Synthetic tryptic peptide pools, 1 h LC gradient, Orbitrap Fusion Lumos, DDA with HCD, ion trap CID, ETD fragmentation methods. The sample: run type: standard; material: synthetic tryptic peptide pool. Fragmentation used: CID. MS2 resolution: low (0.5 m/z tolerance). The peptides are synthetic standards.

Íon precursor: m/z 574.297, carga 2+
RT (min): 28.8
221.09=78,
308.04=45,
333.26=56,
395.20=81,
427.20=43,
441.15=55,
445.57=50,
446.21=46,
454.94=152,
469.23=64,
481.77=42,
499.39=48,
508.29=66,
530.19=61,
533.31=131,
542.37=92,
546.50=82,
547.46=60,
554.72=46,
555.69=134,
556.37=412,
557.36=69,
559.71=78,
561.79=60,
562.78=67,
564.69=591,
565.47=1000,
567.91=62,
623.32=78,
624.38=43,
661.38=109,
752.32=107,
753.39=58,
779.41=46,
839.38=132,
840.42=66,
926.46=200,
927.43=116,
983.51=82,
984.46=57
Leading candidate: EEDLQSLSVK
Assignment confidence: secure
Modified residues: none
Chemical formula: C48H82N12O20
Monoisotopic mass: 1146.5768 Da
Observed mass: 1146.579 Da
Termini: one end was not made by the enzyme
Order taken from the database: E1-L4, S8-K10
Labelled peaks: y3 333.26; y4 446.21; b4-H2O 469.23; y5 533.31; precursor-H2O^2+ 565.47; y6 661.38; b9-H2O 983.51